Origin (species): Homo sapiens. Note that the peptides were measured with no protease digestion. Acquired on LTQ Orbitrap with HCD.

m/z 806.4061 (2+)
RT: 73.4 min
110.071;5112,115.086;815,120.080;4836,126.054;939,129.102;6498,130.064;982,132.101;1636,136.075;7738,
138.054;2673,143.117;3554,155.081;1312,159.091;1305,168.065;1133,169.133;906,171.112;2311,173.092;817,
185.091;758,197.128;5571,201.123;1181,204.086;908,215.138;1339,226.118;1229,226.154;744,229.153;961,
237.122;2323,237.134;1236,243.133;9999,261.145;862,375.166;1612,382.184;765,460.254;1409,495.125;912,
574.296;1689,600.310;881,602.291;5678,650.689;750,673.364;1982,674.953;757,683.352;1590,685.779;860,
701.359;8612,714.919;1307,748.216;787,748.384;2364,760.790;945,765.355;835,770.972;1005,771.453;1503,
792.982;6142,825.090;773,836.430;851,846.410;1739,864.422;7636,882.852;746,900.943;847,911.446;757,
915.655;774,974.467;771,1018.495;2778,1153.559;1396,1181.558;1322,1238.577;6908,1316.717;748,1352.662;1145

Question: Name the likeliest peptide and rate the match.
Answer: TYSIHVYPGYGIEI (confidence 0.99)

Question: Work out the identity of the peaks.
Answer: 132.101 is y1; 261.145 is y2; 748.384 is y7; 911.446 is y8; 574.296 is y10²⁺; 602.291 is b5; 701.359 is b6; 864.422 is b7; 1018.495 is b9; 1181.558 is b10; 1238.577 is b11; 243.133 is y2-H2O; 683.352 is b6-H2O; 846.410 is b7-H2O; 237.122 is a2; 673.364 is a6; 836.430 is a7; 1153.559 is a10; 143.117 is internal GI-CO; 155.081 is internal PG; 171.112 is internal GI; 201.123 is internal SI; 237.134 is internal HV; 375.166 is internal PGYG; 110.071 is immonium H; 136.075 is immonium Y